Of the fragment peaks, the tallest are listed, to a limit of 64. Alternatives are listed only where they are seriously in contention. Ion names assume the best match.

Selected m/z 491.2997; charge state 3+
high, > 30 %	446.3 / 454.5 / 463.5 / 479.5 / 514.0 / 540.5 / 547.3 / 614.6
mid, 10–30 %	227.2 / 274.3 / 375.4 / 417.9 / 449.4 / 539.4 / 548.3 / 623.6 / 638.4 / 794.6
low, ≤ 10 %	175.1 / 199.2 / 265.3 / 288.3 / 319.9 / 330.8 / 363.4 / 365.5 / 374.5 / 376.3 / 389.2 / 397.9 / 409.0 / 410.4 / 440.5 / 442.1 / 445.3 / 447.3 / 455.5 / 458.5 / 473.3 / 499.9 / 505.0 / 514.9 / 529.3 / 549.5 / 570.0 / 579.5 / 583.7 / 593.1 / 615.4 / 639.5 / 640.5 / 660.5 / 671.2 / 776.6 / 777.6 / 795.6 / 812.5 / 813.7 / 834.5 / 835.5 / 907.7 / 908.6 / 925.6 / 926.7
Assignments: y1 = 175.1, y2 = 288.3, y3 = 375.4, y4 = 446.3, y5 = 547.3, y5(2+) = 274.3, y6 = 660.5, y6(2+) = 330.8, y8 = 834.5, y8(2+) = 417.9, y12(2+) = 623.6, b2 = 227.2, b5 = 539.4, b6 = 638.4, b7(2+) = 363.4, b8 = 812.5, b9 = 925.6, b9(2+) = 463.5, b10(2+) = 514.0, b12(2+) = 593.1, y5-H2O = 529.3, y12-H2O(2+) = 614.6, b8-H2O = 794.6, b8-H2O(2+) = 397.9, b9-H2O(2+) = 454.5, b11-H2O(2+) = 540.5, a2 = 199.2, y3 iso1 = 376.3, y4 iso1 = 447.3, y5 iso1 = 548.3, b6 iso1 = 639.5, b8-H2O iso1 = 795.6, b8 iso1 = 813.7, y8 iso1 = 835.5, b9 iso1 = 926.7
Possible identities:
- LIAQIVSSITASLR, very strong, 99%
Formula: C65H118N18O20
Theoretical neutral mass: 1470.8770 Da
Bonds covered: 10 of 13
Neutral mass: 1470.877 Da

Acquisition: Sample: Magallana gigas. The sample: material: gill mitochondria; extract: phosphoprotein-enriched mitochondrial proteins. Peptides were produced with trypsin as the protease. Fragments were measured at unit resolution, so match them within 0.5 m/z.